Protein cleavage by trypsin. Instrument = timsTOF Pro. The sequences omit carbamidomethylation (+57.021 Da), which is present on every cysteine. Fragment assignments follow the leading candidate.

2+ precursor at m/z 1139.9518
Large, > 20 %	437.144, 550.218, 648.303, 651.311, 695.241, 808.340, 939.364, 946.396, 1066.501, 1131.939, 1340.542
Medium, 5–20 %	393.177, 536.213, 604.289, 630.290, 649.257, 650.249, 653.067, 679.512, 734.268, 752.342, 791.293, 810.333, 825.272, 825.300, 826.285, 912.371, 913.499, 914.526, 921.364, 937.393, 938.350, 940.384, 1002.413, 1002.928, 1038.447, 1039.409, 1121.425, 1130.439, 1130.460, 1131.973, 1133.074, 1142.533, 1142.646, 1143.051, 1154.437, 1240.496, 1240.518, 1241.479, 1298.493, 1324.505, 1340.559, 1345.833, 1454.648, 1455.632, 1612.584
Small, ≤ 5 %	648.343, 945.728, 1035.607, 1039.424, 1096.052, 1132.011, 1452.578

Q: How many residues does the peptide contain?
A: Number of residues: 19.

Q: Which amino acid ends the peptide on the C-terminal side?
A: R = arginine.

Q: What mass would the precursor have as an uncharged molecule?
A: Result 2277.889 Da; calc: (m/z − 1.00728) × 2.

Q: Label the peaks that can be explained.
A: 648.303: y6, 808.340: y7, 937.393: y8, 1038.447: y9, 1240.496: y11, 1454.648: y13, 1002.413: y17++, 536.213: b4, 825.300: b6, 1039.424: b8, 1154.437: b9, 1241.479: b10, 1324.505: b11-H2O

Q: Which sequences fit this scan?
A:
  DCIFCELTDSTQ[+0.9840]CPGTSMR | 0.85
  DCIFCELTDSTQCPGTSMR with an M+1 precursor | 0.15
A deamidated peptide is hard to tell from a heavier isotope of the unmodified one.

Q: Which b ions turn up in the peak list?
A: b4, b6, b8, b9 and b10.

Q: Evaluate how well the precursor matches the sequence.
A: Compared with the calculated m/z (1139.9578), the error amounts to -5.3 ppm.

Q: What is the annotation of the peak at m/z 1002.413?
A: m/z 1002.413 = y17++; the last 17 residues (IFCELTDSTQCPGTSMR), charge 2+.